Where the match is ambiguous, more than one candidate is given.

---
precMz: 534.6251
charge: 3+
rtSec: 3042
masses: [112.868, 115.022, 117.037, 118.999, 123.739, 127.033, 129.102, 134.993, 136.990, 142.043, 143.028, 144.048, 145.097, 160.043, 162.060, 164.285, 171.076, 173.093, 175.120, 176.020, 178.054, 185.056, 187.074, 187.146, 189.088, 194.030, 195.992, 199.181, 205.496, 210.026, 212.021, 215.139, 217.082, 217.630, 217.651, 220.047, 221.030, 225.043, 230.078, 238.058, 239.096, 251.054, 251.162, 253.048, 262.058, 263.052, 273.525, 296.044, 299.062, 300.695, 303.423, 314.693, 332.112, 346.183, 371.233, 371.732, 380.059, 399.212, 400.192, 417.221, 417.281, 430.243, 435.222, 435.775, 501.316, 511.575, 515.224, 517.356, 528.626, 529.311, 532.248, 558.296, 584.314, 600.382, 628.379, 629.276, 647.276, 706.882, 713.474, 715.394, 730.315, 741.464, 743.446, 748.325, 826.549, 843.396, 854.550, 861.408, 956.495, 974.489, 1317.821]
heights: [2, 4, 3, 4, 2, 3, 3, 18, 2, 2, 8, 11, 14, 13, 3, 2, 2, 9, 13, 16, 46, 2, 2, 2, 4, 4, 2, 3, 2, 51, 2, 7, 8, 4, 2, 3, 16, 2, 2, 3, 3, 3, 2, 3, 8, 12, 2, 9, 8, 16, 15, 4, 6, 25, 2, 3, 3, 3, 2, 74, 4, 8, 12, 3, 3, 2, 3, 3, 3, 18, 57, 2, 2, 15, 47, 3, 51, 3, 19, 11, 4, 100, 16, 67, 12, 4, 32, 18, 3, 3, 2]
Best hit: TATRVVLLTDDAGNR (0.99)
Mods: none
Molecular formula: C66H116N22O24
Precursor error: +0.1 ppm
Explained intensity: 63%
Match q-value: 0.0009
Protein match: Exosome complex exonuclease RRP44 (Dvir\GJ23805, B4LXN5)
Location: 173-187
Protein's organism: Drosophila virilis
Order taken from the database: T1-A2, T3-R4, G13-N14
What each peak is: 175.12 -> y1; 346.18 -> y3; 417.22 -> y4; 532.25 -> y5; 647.28 -> y6; 748.33 -> y7; 861.41 -> y8; 974.49 -> y9; 715.39 -> y13 2+; 173.09 -> b2; 430.24 -> b4; 529.31 -> b5; 628.38 -> b6; 314.69 -> b6 2+; 741.46 -> b7; 371.23 -> b7 2+; 854.55 -> b8; 399.21 -> y4-H2O; 400.19 -> y4-NH3; 515.22 -> y5-NH3; 730.32 -> y7-H2O; 843.40 -> y8-H2O; 706.88 -> y13-NH3 2+; 145.10 -> a2; 501.32 -> a5; 600.38 -> a6; 713.47 -> a7; 826.55 -> a8; 528.63 -> precursor-H2O 3+; 187.07 -> int(DA); 187.15 -> int(LT-CO); 189.09 -> int(TD-CO); 215.14 -> int(LT); 217.08 -> int(TD); 332.11 -> int(TDD)

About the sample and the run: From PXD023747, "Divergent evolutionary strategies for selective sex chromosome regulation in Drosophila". In terms of species, the sample is from Drosophila virilis. Sample conditions: treatment: FLAG-only control pull-down; extract: anti-FLAG affinity purification, on-bead tryptic digest. enzyme=trypsin. Fragmentation was carried out by HCD, with Q Exactive HF as the instrument.